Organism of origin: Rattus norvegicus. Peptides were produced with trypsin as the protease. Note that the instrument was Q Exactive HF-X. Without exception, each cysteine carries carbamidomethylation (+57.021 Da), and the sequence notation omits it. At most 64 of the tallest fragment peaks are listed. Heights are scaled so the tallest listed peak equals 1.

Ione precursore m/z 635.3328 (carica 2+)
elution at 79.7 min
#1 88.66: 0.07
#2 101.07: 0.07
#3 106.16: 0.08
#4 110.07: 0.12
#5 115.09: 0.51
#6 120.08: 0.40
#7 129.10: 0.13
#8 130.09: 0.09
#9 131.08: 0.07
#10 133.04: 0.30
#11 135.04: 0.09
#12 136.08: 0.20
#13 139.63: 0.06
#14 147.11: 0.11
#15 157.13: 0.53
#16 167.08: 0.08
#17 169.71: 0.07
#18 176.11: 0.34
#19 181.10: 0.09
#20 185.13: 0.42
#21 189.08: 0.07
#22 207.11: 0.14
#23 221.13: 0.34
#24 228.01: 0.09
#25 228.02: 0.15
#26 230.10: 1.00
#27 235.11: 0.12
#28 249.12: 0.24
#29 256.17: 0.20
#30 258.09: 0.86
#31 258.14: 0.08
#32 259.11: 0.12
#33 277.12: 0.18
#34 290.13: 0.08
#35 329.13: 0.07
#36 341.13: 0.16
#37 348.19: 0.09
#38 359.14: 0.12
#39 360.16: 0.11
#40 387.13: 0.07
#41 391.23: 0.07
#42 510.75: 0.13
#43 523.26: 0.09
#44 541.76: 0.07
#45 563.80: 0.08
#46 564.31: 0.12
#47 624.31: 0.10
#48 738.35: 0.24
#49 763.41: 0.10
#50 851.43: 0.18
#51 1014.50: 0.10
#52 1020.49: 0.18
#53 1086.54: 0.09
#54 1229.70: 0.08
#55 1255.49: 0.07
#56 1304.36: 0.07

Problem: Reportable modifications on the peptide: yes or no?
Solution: No, none.

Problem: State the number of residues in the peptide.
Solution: Peptide length = 11 residues.

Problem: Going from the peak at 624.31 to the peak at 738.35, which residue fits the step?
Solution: Spacing 114.04 -> asparagine (N), residue mass 114.04.

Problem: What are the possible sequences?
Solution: AIAYLNTGYQR 99%

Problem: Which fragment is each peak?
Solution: 523.26 is y4+, 624.31 is y5+, 738.35 is y6+, 851.43 is y7+, 1014.50 is y8+, 185.13 is b2+, 256.17 is b3+, 157.13 is a2+, 348.19 is int(IAY), 101.07 is imm Q, 136.08 is imm Y

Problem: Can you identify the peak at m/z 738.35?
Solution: The identity of the m/z 738.35 peak is y6+: the last 6 residues (NTGYQR), charge 1+.